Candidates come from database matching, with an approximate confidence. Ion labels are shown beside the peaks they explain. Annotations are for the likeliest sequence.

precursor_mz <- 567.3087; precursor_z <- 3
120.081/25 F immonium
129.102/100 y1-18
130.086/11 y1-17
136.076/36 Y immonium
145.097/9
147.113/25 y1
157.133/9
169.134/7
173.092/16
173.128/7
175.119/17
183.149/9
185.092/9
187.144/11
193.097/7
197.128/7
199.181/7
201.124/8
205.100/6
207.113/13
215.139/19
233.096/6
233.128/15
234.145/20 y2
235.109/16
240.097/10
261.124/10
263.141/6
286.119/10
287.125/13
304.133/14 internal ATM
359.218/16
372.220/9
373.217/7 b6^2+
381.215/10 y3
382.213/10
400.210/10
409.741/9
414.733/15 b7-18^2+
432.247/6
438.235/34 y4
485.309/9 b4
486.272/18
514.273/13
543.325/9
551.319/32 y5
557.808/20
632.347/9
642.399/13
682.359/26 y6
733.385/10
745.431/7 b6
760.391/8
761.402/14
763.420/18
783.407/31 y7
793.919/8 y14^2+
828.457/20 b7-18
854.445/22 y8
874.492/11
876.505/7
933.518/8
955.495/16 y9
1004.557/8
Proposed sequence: IKKDPYTATMIGFSK 99%
Modifications: none
Theoretical neutral mass: 1698.9015 Da
Cleavages seen: 11 of 14
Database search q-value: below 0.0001
From protein: TBC1 domain family member 15 (TBC1D15, Q8TC07)
Protein positions: 238-252
Taxon: Homo sapiens

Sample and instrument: The study covers Homo sapiens and Mus musculus. The sample was digested using trypsin. Instrument of acquisition: Q Exactive.